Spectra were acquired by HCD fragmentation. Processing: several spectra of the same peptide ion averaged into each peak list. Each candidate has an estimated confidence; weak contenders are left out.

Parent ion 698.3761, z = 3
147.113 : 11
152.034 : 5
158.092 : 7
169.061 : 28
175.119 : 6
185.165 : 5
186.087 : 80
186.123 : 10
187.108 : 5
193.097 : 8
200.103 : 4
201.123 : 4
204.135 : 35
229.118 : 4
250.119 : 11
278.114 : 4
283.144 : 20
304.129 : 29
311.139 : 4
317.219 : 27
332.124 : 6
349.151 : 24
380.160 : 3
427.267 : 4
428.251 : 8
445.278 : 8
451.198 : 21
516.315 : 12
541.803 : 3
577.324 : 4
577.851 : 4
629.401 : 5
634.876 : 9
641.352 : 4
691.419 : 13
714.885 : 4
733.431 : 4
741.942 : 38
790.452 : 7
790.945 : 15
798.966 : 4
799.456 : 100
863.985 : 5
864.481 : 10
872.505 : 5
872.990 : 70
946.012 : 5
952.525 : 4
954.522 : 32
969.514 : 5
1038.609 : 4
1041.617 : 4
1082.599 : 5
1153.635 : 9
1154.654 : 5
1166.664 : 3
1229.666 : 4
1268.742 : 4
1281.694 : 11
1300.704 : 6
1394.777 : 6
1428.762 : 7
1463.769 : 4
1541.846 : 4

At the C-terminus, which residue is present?
Lysine, written K.

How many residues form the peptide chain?
Peptide length = 18 residues.

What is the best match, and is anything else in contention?
ANYFN[Deamidated]TLNLRQQLAQLGK, probability 0.99

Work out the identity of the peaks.
ion	m/z
y1	147.113
y2	204.135
y3	317.219
y4	445.278
y5	516.315
y6	629.401
y9	1041.617
y10^2+	577.851
y11	1268.742
y11^2+	634.876
y12^2+	691.419
y13^2+	741.942
y14^2+	799.456
y15^2+	872.990
y16^2+	954.522
b2	186.087
b3	349.151
y2-H2O	186.123
y2-NH3	187.108
y4-H2O	427.267
y4-NH3	428.251
y13-NH3^2+	733.431
y14-H2O^2+	790.452
y14-NH3^2+	790.945
y15-H2O^2+	863.985
y15-NH3^2+	864.481
y16-NH3^2+	946.012
b2-NH3	169.061
b3-NH3	332.124
a2	158.092
int AQ	200.103
int NY-CO	250.119
int NY	278.114
int YF-CO	283.144
int YF	311.139